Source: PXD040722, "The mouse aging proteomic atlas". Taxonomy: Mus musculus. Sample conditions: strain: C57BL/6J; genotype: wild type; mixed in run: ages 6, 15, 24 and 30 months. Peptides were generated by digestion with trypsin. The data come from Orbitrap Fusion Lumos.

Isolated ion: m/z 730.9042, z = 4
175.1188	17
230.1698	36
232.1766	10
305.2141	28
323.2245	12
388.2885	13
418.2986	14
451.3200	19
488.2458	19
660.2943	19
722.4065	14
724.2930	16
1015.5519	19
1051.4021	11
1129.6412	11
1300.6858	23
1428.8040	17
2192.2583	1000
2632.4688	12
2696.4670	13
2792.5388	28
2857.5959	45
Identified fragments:
175.1188 y1
305.2141 whole tag
418.2986 b1
488.2458 y4-CH4SO
660.2943 y6-CH4SO
724.2930 y6
1051.4021 y9-CH4SO
Matches:
- [TMTpro]-IK[TMTpro]VEK[TMTpro]PVVEM[Oxidation]DGDEM[Oxidation]TR, tentative